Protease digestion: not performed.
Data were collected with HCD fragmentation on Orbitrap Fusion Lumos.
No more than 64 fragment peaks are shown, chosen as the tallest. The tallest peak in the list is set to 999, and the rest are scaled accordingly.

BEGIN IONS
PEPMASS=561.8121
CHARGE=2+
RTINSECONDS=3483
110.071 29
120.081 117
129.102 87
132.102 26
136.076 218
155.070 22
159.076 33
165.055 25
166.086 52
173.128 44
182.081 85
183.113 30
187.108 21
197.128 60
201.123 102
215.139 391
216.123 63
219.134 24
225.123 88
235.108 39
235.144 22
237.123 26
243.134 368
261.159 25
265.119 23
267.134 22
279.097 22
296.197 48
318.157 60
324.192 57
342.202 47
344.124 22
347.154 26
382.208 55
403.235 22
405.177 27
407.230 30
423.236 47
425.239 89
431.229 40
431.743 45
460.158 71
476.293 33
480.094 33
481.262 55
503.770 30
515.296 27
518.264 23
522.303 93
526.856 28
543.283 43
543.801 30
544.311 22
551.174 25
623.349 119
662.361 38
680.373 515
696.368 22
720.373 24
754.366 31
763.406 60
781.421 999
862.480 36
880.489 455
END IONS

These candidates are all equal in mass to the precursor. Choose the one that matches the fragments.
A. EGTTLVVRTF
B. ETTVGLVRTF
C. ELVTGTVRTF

ELVTGTVRTF, choice C. Tally of matched b and y ions: 4 for A, 4 for B and 10 for C.

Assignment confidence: 0.99
Ions assigned: y1 = 166.086 | y2 = 267.134 | y3 = 423.236 | y4 = 522.303 | y5 = 623.349 | y6 = 680.373 | y7 = 781.421 | y8 = 880.489 | b2 = 243.134 | b3 = 342.202 | y6-18 = 662.361 | y7-18 = 763.406 | y7-18^2 = 382.208 | y8-18 = 862.480 | y8-18^2 = 431.743 | b2-18 = 225.123 | b3-18 = 324.192 | b4-18 = 425.239 | a2 = 215.139 | internal TG = 159.076 | internal VT-28 = 173.128 | internal VT-18 = 183.113 | internal VT = 201.123 | imm F = 120.081